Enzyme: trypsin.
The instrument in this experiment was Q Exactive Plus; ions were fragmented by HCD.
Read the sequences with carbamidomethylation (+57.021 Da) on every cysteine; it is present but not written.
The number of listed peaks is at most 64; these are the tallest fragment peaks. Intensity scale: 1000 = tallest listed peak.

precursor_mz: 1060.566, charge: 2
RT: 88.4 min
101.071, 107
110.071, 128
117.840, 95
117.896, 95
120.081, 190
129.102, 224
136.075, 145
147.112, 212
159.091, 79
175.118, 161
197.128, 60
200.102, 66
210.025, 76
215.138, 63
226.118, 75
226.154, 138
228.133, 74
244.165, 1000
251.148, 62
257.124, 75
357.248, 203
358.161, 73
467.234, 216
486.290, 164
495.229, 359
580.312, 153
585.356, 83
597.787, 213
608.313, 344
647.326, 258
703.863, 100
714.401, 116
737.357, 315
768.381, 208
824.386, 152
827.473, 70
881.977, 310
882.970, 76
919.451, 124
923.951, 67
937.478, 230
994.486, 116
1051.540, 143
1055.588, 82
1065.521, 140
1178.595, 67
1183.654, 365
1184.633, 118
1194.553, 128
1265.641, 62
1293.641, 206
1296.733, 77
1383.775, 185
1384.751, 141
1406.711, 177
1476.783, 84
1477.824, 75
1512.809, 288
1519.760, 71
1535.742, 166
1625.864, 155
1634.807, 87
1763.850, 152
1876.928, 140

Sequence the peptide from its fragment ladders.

The neutral mass of the precursor (m/z 1060.566, 2+) is 2119.117 Da.

y ions, from the C-terminus, starting at water plus a proton (19.018):
y1 147.112: +128.094 = K
y2 244.165: +97.053 = P
y3 357.248: +113.083 = L/I
y4 486.290: +129.042 = E
y5 585.356: +99.066 = V
y6 714.401: +129.045 = E
y7 827.473: +113.072 = L/I
y9 1055.588: +228.115 = maybe D + L/I, or E + V; order not shown
y? 1183.654: +128.066 = maybe Q, or A + G; order not shown
y? 1296.733: +113.079 = L/I
y? 1383.775: +87.042 = S
y? 1512.809: +129.034 = E
End of the y ladder to MH+: 607.32 = an unassigned stretch

b-ion ladder, read starting at the N-terminus, from a single proton (1.007):
b? 495.229: +494.222 = an unassigned stretch
b? 608.313: +113.084 = L/I
b? 737.357: +129.044 = E
b? 824.386: +87.029 = S
b? 937.478: +113.092 = L/I
b? 994.486: +57.008 = G
b? 1065.521: +71.035 = A
b? 1194.553: +129.032 = E
b? 1293.641: +99.088 = V
b? 1406.711: +113.070 = L/I
b? 1535.742: +129.031 = E
b? 1634.807: +99.065 = V
b? 1763.850: +129.043 = E
b? 1876.928: +113.078 = L/I
End of the b ladder to MH+ - H2O: 225.19 = an unassigned stretch

Together the steps give [494.222 Da]LESLGAEVLEVELPK, with each open stretch written as its mass. L = Leu or Ile.

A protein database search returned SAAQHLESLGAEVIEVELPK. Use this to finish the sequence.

Gap 494.222 -> SAAQH (494.224)
Peptide mass: 2119.116 Da (calculated).

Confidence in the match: 99%
Matched peaks: {"101.071": "imm(Q)", "110.071": "imm(H)", "129.102": "y1-H2O", "147.112": "y1", "200.102": "int(AQ)", "226.154": "y2-H2O", "244.165": "y2", "251.148": "int(HL)", "357.248": "y3", "358.161": "int(EVE)", "467.234": "a5", "486.290": "y4", "495.229": "b5", "580.312": "a6", "585.356": "y5", "597.787": "b12²⁺", "608.313": "b6", "647.326": "b13²⁺", "703.863": "b14²⁺", "714.401": "y6", "737.357": "b7", "768.381": "b15²⁺", "824.386": "b8", "827.473": "y7", "881.977": "y16²⁺", "919.451": "b9-H2O", "937.478": "b9", "994.486": "b10", "1051.540": "precursor-H2O²⁺", "1055.588": "y9", "1065.521": "b11", "1183.654": "y11", "1194.553": "b12", "1265.641": "a13", "1293.641": "b13", "1296.733": "y12", "1383.775": "y13", "1406.711": "b14", "1512.809": "y14", "1535.742": "b15", "1625.864": "y15", "1634.807": "b16", "1763.850": "b17", "1876.928": "b18"}